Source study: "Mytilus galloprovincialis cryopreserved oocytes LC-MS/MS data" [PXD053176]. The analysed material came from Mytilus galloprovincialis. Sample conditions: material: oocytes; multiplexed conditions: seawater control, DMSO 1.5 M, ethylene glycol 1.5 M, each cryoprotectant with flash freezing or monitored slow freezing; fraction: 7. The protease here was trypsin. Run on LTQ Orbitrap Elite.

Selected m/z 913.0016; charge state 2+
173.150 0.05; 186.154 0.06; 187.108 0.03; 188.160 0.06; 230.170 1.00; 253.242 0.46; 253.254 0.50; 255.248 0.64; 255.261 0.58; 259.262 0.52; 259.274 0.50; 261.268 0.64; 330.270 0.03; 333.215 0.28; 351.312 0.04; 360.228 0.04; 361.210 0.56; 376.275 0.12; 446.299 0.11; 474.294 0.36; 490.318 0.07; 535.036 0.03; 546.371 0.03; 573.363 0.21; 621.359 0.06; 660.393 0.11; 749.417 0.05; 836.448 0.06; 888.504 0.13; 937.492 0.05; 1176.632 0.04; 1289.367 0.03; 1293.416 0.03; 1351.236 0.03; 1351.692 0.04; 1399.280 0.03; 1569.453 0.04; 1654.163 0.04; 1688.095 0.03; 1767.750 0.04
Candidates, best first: {"[+229.1629]-MIVSLDTSQMNK[+229.1629]": "99%"}
Chemical formula: C72[13C]8H139N17[15N]2O24S2
Explained intensity: 41%
From protein: Alkylglycerone-phosphate synthase (MGAL_10B028680, A0A8B6D7H3)
Organism: Mytilus galloprovincialis
Measured neutral mass: 1823.989 Da
Identified fragments: 376.28 = y1 +K[+229.1629], 490.32 = y2 +N, 621.36 = y3 +M, 749.42 = y4 +Q, 836.45 = y5 +S, 937.49 = y6 +T, 361.21 = b1 +[+229.1629]-M, 474.29 = b2 +I, 573.36 = b3 +V, 660.39 = b4 +S, 888.50 = b6 +LD, 333.22 = a1, 446.30 = a2, 230.17 = whole tag